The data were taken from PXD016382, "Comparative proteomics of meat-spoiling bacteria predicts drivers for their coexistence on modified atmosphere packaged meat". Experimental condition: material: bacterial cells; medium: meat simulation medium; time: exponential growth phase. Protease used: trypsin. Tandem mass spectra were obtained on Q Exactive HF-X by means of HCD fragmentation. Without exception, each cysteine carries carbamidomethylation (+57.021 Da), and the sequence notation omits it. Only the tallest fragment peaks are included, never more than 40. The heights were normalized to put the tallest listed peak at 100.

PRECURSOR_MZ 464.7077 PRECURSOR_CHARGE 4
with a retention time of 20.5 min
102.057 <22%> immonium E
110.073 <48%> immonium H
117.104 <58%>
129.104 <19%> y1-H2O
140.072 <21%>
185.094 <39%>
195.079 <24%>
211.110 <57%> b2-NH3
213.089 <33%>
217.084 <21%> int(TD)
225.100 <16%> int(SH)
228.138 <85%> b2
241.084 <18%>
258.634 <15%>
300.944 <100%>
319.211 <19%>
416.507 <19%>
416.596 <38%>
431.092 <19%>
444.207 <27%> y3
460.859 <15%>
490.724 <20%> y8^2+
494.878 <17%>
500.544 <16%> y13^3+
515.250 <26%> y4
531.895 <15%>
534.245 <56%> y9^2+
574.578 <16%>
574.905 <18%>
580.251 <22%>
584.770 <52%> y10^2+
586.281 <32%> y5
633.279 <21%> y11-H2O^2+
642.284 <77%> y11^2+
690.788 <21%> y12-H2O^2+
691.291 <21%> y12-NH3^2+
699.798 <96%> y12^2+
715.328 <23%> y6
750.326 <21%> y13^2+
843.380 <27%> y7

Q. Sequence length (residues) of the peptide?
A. The peptide has 16 residues.

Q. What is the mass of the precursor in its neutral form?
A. Applying (m/z − 1.00728) × 4 yields 1854.802 Da.

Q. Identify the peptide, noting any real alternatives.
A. VQETDDTSHQEAACHK [99%]

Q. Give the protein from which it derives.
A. Alpha-1-antiproteinase (SERPINA1, P34955, Bos taurus), residues 32 to 47.

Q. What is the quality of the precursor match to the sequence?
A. Calculated m/z: 464.7023; error: +11.5 ppm.